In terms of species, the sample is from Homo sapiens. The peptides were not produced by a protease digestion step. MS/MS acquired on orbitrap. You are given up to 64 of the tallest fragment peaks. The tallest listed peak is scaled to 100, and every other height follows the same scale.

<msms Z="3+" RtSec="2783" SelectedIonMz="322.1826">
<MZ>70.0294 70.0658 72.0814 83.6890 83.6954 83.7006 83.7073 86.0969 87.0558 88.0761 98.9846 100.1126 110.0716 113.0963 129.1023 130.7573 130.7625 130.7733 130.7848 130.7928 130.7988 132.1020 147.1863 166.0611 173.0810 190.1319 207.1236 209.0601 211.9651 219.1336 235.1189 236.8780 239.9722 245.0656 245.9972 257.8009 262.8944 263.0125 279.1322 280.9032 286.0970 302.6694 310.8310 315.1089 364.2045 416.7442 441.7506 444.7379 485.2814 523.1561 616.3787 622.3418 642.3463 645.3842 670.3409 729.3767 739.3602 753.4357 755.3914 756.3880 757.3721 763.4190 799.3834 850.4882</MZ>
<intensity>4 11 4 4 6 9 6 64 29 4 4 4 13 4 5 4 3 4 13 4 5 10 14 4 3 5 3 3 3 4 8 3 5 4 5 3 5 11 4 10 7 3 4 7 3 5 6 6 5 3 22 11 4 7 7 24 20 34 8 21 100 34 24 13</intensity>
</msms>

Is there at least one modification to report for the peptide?
No, none.

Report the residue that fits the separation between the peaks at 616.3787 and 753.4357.
It works out to 137.0570, which fits histidine (H) (residue mass 137.0589).

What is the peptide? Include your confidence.
NPHGARLSL 99%

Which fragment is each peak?
86.0969: immonium L/I; 753.4357: y7; 87.0558: a1; 729.3767: b7-NH3; 616.3787: y6; 850.4882: y8; 110.0716: immonium H; 70.0658: immonium P; 132.1020: y1; 416.7442: y8-H2O^2+; 219.1336: y2